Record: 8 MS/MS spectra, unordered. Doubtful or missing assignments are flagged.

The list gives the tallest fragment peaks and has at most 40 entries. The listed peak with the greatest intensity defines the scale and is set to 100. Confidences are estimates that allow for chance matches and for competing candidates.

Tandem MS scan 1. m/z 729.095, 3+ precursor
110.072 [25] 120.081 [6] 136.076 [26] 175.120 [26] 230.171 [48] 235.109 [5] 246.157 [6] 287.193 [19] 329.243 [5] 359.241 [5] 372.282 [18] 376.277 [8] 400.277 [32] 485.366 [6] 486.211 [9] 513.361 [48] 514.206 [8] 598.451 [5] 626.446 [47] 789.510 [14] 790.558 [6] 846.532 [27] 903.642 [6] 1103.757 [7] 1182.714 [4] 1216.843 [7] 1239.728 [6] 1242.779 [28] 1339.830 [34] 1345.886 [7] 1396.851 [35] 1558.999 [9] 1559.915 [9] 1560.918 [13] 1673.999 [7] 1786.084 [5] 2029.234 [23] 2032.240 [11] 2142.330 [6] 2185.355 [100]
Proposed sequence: DFNHINVELSLLGK[+229.1629]K[+229.1629]
Estimated confidence: probable, 90%
PTMs: a TMT 6/10/11-plex tag on K14 and a TMT 6/10/11-plex tag on K15 | Species: Homo sapiens
Peak annotations:
110.072 [25][imm H] 120.081 [6][imm F] 136.076 [26][?] 175.120 [26][?] 230.171 [48][tag ion] 235.109 [5][a2] 246.157 [6][?] 287.193 [19][?] 329.243 [5][?] 359.241 [5][?] 372.282 [18][?] 376.277 [8][y1] 400.277 [32][?] 485.366 [6][?] 486.211 [9][a4] 513.361 [48][?] 514.206 [8][b4] 598.451 [5][?] 626.446 [47][?] 789.510 [14][?] 790.558 [6][y3] 846.532 [27][?] 903.642 [6][y4] 1103.757 [7][y6] 1182.714 [4][?] 1216.843 [7][y7] 1239.728 [6][?] 1242.779 [28][?] 1339.830 [34][?] 1345.886 [7][y8] 1396.851 [35][?] 1558.999 [9][y10] 1559.915 [9][?] 1560.918 [13][?] 1673.999 [7][?] 1786.084 [5][?] 2029.234 [23][?] 2032.240 [11][?] 2142.330 [6][?] 2185.355 [100][?]

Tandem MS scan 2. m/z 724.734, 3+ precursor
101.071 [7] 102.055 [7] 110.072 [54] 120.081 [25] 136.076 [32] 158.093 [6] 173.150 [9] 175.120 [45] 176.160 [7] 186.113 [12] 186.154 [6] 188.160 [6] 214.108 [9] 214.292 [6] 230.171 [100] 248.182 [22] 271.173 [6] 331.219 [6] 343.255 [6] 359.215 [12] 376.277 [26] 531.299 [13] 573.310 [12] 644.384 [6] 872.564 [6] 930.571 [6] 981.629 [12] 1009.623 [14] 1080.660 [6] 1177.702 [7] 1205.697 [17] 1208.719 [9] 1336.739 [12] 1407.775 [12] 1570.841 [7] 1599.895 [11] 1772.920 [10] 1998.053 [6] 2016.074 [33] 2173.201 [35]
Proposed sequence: [+229.1629]-EVN[+0.9840]K[+229.1629]FQMAYSNLLR
Estimated confidence: secure, 98%
PTMs: a TMT 6/10/11-plex tag on the N-terminus, deamidation on N3 and a TMT 6/10/11-plex tag on K4 | Species: Homo sapiens
Peak annotations:
101.071 [7][imm Q] 102.055 [7][imm E] 110.072 [54][?] 120.081 [25][imm F] 136.076 [32][imm Y] 158.093 [6][y1-NH3] 173.150 [9][?] 175.120 [45][y1] 176.160 [7][?] 186.113 [12][?] 186.154 [6][?] 188.160 [6][?] 214.108 [9][?] 214.292 [6][?] 230.171 [100][tag ion] 248.182 [22][?] 271.173 [6][?] 331.219 [6][a1] 343.255 [6][?] 359.215 [12][b1] 376.277 [26][?] 531.299 [13][?] 573.310 [12][b3] 644.384 [6][?] 872.564 [6][?] 930.571 [6][b4] 981.629 [12][?] 1009.623 [14][?] 1080.660 [6][?] 1177.702 [7][a6] 1205.697 [17][b6] 1208.719 [9][?] 1336.739 [12][b7] 1407.775 [12][b8] 1570.841 [7][b9] 1599.895 [11][y11] 1772.920 [10][?] 1998.053 [6][?] 2016.074 [33][?] 2173.201 [35][?]

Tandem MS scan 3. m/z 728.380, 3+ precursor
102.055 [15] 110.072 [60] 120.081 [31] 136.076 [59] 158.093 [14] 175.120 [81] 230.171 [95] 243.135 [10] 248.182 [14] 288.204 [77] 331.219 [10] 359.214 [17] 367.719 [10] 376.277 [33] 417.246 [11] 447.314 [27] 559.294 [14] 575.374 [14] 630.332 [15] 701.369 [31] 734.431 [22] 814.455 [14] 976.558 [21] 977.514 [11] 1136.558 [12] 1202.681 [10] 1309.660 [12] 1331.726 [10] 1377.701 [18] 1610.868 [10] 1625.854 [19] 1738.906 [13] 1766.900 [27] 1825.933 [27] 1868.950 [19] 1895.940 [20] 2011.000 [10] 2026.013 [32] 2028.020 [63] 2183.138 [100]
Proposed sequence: unknown

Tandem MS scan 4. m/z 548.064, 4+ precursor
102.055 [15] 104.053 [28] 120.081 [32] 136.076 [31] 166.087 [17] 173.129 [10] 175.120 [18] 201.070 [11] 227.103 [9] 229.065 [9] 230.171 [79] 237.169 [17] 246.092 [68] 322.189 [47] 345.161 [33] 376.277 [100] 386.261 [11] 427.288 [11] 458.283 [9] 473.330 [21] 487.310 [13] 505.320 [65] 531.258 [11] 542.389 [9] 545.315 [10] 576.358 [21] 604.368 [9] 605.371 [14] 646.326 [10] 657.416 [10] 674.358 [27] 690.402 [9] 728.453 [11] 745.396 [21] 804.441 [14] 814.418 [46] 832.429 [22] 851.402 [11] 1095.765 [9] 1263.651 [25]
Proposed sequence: MNVLADALK[+229.1629]SINNAEK[+229.1629]
Estimated confidence: probable, 90%
PTMs: a TMT 6/10/11-plex tag on K9 and a TMT 6/10/11-plex tag on K16 | Species: Homo sapiens
Peak annotations:
102.055 [15][imm E] 104.053 [28][imm M] 120.081 [32][?] 136.076 [31][?] 166.087 [17][?] 173.129 [10][?] 175.120 [18][?] 201.070 [11][?] 227.103 [9][?] 229.065 [9][b2-NH3] 230.171 [79][tag ion] 237.169 [17][?] 246.092 [68][b2] 322.189 [47][?] 345.161 [33][b3] 376.277 [100][y1] 386.261 [11][?] 427.288 [11][?] 458.283 [9][?] 473.330 [21][?] 487.310 [13][y2-H2O] 505.320 [65][y2] 531.258 [11][?] 542.389 [9][internal ALK[+229.1629]] 545.315 [10][?] 576.358 [21][y3] 604.368 [9][?] 605.371 [14][?] 646.326 [10][?] 657.416 [10][internal DALK[+229.1629]] 674.358 [27][?] 690.402 [9][y4] 728.453 [11][?] 745.396 [21][?] 804.441 [14][y5] 814.418 [46][?] 832.429 [22][?] 851.402 [11][?] 1095.765 [9][?] 1263.651 [25][?]

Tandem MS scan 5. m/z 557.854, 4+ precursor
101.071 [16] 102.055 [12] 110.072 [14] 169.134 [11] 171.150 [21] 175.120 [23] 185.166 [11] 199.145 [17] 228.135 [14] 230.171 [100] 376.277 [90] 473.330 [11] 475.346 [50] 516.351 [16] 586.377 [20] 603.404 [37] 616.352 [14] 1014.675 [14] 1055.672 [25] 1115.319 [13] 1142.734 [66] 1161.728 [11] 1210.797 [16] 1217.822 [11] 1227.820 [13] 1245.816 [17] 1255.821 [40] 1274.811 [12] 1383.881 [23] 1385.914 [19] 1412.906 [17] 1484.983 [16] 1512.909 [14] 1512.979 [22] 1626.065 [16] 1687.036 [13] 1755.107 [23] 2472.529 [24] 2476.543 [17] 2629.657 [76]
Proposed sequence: K[+229.1629]K[+229.1629]VEAQLQELQVK[+229.1629]
Estimated confidence: probable, 95%
PTMs: a TMT 6/10/11-plex tag on K1, a TMT 6/10/11-plex tag on K2 and a TMT 6/10/11-plex tag on K13 | Species: Homo sapiens
Peak annotations:
101.071 [16][imm Q] 102.055 [12][imm E] 110.072 [14][?] 169.134 [11][?] 171.150 [21][?] 175.120 [23][?] 185.166 [11][?] 199.145 [17][?] 228.135 [14][?] 230.171 [100][tag ion] 376.277 [90][y1] 473.330 [11][?] 475.346 [50][y2] 516.351 [16][?] 586.377 [20][y3-NH3] 603.404 [37][y3] 616.352 [14][?] 1014.675 [14][b5] 1055.672 [25][?] 1115.319 [13][?] 1142.734 [66][b6] 1161.728 [11][?] 1210.797 [16][?] 1217.822 [11][?] 1227.820 [13][a7] 1245.816 [17][?] 1255.821 [40][b7] 1274.811 [12][?] 1383.881 [23][b8] 1385.914 [19][?] 1412.906 [17][?] 1484.983 [16][?] 1512.909 [14][b9] 1512.979 [22][?] 1626.065 [16][?] 1687.036 [13][?] 1755.107 [23][?] 2472.529 [24][?] 2476.543 [17][?] 2629.657 [76][?]

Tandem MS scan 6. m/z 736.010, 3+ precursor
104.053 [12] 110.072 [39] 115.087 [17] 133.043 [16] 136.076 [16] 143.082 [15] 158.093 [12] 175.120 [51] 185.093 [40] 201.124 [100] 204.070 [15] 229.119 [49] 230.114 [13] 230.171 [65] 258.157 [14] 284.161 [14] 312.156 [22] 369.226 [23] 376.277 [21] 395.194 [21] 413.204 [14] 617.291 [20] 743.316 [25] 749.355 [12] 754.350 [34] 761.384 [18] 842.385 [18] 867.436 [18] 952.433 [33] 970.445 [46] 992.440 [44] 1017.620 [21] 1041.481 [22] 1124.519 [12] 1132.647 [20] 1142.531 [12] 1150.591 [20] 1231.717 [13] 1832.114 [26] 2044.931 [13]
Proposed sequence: unidentified

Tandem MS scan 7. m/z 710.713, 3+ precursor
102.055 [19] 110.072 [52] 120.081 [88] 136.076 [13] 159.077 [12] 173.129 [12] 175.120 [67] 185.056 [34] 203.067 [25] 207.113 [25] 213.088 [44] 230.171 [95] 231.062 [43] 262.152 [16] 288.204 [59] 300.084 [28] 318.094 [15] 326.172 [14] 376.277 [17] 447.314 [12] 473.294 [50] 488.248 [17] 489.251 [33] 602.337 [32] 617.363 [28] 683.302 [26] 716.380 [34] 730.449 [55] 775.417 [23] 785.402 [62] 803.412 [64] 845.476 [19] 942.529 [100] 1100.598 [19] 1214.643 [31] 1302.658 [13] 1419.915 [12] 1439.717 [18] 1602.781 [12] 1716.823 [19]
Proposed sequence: K[+229.1629]DENSINGTPDITVEIR
Estimated confidence: secure, 98%
PTMs: a TMT 6/10/11-plex tag on K1 | Species: Homo sapiens
Peak annotations:
102.055 [19][imm E] 110.072 [52][?] 120.081 [88][?] 136.076 [13][?] 159.077 [12][internal GT] 173.129 [12][?] 175.120 [67][y1] 185.056 [34][?] 203.067 [25][?] 207.113 [25][?] 213.088 [44][internal PD] 230.171 [95][tag ion] 231.062 [43][?] 262.152 [16][?] 288.204 [59][y2] 300.084 [28][?] 318.094 [15][?] 326.172 [14][internal PDI] 376.277 [17][?] 447.314 [12][?] 473.294 [50][b2] 488.248 [17][?] 489.251 [33][?] 602.337 [32][b3] 617.363 [28][y5] 683.302 [26][?] 716.380 [34][b4] 730.449 [55][y6] 775.417 [23][a5] 785.402 [62][b5-H2O] 803.412 [64][b5] 845.476 [19][y7] 942.529 [100][y8] 1100.598 [19][y10] 1214.643 [31][y11] 1302.658 [13][?] 1419.915 [12][?] 1439.717 [18][?] 1602.781 [12][?] 1716.823 [19][?]

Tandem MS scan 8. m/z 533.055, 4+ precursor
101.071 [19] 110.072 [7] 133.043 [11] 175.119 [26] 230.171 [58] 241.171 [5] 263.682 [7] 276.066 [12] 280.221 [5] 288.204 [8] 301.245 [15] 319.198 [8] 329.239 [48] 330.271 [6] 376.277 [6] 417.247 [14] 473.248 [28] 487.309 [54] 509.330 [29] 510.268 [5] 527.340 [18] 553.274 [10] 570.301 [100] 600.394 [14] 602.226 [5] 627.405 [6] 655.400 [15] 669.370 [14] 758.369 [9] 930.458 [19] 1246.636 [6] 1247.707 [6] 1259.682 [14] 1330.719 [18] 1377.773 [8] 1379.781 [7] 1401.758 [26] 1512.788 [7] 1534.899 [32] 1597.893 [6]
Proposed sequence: [+229.1629]-KELQAAGK[+229.1629]SPEDLER
Estimated confidence: favoured, 65%
Could also be: K[+229.1629]ELQAAGK[+229.1629]SPEDLER (outside chance, 35%)
Positional isomers that this scan does not fully resolve.
Species: Homo sapiens
Peak annotations for the first candidate:
101.071 [19][imm Q] 110.072 [7][?] 133.043 [11][?] 175.119 [26][y1] 230.171 [58][tag ion] 241.171 [5][?] 263.682 [7][?] 276.066 [12][?] 280.221 [5][?] 288.204 [8][?] 301.245 [15][?] 319.198 [8][?] 329.239 [48][?] 330.271 [6][a1] 376.277 [6][?] 417.247 [14][y3] 473.248 [28][?] 487.309 [54][b2] 509.330 [29][?] 510.268 [5][?] 527.340 [18][?] 553.274 [10][?] 570.301 [100][?] 600.394 [14][b3] 602.226 [5][?] 627.405 [6][?] 655.400 [15][?] 669.370 [14][?] 758.369 [9][y6] 930.458 [19][?] 1246.636 [6][?] 1247.707 [6][?] 1259.682 [14][y9] 1330.719 [18][y10] 1377.773 [8][?] 1379.781 [7][?] 1401.758 [26][y11] 1512.788 [7][y12-NH3] 1534.899 [32][?] 1597.893 [6][?]

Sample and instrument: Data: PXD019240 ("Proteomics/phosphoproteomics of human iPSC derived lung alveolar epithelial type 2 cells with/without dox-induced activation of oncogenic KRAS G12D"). Taxon: Homo sapiens. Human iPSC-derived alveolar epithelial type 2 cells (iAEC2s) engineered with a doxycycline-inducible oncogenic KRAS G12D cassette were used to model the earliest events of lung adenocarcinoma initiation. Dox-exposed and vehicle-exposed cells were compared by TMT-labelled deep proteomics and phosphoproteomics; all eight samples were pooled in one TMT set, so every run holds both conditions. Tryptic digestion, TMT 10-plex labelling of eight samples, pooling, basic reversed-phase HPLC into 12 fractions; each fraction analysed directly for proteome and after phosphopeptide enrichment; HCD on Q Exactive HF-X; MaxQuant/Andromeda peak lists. The proteins underwent trypsin digestion. For these measurements the instrument was Q Exactive HF-X. Fragments with a clear isotope pattern were recalculated as singly charged ions.